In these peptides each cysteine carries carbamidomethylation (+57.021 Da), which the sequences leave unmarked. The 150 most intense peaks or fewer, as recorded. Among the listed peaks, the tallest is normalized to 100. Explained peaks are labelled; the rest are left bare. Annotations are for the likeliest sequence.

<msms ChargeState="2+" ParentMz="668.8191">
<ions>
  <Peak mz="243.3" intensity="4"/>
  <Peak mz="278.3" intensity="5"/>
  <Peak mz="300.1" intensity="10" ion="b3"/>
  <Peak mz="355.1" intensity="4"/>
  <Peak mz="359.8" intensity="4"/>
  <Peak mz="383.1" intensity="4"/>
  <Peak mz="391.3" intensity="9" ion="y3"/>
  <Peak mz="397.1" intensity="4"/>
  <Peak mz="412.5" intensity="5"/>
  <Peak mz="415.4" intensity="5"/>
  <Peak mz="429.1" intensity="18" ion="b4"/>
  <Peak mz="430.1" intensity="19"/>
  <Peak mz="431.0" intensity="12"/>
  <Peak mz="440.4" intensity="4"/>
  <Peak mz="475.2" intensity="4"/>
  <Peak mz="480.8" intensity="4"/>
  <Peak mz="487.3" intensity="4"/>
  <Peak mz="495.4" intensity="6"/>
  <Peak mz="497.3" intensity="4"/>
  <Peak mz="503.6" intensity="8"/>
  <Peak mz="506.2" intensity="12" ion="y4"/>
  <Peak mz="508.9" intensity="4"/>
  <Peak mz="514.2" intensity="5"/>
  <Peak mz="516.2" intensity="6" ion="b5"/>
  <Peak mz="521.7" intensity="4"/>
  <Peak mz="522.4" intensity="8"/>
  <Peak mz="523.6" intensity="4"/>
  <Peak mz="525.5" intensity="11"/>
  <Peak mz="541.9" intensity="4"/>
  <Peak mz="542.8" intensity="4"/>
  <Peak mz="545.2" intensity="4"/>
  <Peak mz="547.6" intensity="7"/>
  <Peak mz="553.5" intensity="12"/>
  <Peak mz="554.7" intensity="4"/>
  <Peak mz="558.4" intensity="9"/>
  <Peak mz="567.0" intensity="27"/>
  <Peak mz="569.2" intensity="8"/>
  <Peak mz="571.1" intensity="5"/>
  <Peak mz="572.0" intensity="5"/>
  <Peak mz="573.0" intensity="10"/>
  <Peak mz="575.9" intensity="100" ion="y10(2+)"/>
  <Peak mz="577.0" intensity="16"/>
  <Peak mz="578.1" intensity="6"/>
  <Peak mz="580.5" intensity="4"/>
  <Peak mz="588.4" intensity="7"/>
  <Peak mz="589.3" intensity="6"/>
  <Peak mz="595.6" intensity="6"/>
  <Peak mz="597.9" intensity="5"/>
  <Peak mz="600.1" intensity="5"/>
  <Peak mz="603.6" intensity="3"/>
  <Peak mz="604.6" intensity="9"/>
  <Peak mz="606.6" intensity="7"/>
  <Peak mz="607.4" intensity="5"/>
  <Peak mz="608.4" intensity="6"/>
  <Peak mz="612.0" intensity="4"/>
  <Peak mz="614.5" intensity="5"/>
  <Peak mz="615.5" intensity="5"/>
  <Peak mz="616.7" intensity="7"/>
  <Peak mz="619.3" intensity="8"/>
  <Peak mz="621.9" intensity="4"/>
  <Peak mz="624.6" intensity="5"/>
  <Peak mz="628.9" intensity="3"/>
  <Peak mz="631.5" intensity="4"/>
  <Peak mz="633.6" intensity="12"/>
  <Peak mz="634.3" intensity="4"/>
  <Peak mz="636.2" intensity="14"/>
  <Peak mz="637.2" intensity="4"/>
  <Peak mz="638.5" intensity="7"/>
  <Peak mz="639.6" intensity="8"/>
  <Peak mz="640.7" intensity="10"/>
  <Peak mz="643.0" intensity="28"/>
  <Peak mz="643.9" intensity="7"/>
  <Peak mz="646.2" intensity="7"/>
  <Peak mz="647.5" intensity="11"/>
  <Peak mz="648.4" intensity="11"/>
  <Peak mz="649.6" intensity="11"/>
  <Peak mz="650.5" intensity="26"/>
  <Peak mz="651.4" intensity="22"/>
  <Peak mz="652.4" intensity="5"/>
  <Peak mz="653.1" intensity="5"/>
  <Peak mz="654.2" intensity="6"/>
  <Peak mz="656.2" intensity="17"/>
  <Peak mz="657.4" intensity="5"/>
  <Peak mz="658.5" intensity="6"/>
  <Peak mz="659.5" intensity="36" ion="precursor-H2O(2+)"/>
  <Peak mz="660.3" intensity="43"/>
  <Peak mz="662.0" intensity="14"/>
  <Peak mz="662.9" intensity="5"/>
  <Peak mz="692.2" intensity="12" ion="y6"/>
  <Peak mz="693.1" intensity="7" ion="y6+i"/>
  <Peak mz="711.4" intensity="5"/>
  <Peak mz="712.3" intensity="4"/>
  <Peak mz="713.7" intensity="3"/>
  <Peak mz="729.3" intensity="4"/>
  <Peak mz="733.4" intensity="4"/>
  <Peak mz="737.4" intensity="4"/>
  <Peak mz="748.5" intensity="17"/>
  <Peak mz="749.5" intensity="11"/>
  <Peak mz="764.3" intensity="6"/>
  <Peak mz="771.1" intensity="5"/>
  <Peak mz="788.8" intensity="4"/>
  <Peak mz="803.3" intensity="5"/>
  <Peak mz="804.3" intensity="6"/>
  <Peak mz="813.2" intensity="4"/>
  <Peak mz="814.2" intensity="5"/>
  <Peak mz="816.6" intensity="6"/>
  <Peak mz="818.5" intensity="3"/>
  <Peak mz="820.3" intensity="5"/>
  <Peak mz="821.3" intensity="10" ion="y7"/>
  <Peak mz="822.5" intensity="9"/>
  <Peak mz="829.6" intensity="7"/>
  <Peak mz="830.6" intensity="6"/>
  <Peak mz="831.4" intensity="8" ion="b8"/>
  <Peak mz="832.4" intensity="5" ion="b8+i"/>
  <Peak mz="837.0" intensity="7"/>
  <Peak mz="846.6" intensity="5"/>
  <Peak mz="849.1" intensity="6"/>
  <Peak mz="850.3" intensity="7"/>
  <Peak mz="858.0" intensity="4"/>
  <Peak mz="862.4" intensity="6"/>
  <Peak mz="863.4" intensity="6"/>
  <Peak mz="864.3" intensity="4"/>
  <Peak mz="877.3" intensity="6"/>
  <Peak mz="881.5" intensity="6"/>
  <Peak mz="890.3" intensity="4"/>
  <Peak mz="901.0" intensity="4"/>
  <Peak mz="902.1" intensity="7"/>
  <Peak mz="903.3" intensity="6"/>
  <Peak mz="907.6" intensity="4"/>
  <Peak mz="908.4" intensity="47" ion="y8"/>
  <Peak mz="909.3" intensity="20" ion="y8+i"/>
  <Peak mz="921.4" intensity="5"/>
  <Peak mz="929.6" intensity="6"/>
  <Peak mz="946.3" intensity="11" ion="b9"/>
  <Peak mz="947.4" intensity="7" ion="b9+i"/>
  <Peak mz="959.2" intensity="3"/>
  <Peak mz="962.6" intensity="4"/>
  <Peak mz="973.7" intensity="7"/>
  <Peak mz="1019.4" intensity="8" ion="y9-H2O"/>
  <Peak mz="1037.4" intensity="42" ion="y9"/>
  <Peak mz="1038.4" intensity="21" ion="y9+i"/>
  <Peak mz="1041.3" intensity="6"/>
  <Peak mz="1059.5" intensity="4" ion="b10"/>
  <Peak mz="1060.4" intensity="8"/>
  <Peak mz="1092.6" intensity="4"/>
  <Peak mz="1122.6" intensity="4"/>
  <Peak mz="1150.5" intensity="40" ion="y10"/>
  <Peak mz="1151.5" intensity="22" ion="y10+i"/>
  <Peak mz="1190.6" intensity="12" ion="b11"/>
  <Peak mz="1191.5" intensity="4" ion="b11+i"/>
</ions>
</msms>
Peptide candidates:
1) SVLESEDADLMK: 99%
Mods: none; Elemental formula: C55H93N13O23S; Calculated monoisotopic mass: 1335.6228 Da; Explained intensity: 34%; Cleavages seen: 9 of 11

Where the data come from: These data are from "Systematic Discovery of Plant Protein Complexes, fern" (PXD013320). The sample was prepared from Ceratopteris richardii. Digestion was done with trypsin. Recorded on Orbitrap Fusion. MS2 resolution: low (0.5 m/z tolerance).